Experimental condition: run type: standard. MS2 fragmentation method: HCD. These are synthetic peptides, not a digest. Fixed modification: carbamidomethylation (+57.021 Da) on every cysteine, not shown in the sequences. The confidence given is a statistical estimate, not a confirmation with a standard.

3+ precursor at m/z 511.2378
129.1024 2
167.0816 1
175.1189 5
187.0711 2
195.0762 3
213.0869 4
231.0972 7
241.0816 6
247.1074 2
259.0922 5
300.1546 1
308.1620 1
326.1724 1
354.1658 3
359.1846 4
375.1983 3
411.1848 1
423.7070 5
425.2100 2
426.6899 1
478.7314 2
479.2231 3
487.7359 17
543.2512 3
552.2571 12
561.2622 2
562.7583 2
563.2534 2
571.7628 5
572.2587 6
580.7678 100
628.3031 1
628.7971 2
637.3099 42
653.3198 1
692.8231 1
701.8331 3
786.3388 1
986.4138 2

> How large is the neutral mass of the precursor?
1530.692 Da = 3 × (m/z − 1.00728).

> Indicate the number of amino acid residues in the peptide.
Length: 13 residues.

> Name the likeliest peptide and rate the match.
EELGEQERGEAER (prob. 0.99)

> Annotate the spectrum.
y1+ 175.12
int(GE) 187.07
a2+ 231.10
b2-H2O+ 241.08
b2+ 259.09
int(ELG) 300.15
b3-H2O+ 354.17
y6++ 359.18
y3+ 375.20
b4-H2O+ 411.18
y7++ 423.71
y11+++ 425.21
y8-H2O++ 478.73
y8-NH3++ 479.22
y8++ 487.74
y5-H2O+ 543.25
y9++ 552.26
y5+ 561.26
y10-H2O++ 571.76
y10-NH3++ 572.26
y10++ 580.77
y11-H2O++ 628.30
y11-NH3++ 628.80
y11++ 637.31
y12-H2O++ 692.82
y12++ 701.83